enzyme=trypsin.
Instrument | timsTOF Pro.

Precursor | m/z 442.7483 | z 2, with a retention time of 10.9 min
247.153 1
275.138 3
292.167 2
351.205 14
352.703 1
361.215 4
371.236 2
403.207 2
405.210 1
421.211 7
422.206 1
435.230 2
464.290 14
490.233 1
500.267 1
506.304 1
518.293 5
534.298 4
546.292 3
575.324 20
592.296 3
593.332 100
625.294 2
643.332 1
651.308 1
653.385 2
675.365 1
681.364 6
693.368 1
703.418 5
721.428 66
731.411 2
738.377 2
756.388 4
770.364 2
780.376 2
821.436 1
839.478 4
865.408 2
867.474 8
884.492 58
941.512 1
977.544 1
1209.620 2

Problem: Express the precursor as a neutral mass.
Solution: In daltons, 883.482, from (m/z − 1.00728) × 2.

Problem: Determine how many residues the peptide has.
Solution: 7 amino acid residues.

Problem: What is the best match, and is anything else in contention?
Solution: YKELFGK
Estimated confidence: high

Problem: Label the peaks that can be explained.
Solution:
275.138  b2-NH3
292.167  b2
351.205  y3
352.703  y6-NH3^2+
361.215  y6^2+
421.211  b3
464.290  y4
534.298  b4
575.324  y5-H2O
593.332  y5
681.364  b5
703.418  y6-H2O
721.428  y6
884.492  prec

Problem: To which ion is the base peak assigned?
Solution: Ion: y5. m/z: 593.332. Corresponds to the last 5 residues (ELFGK), charge 1+.

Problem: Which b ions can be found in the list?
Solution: b2, b3, b4 and b5.

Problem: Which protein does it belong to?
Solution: Annexin (L914_10657, W2N676), residues 73 to 79 (shared; other genes: 1).

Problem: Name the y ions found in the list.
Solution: y3, y4, y5 and y6.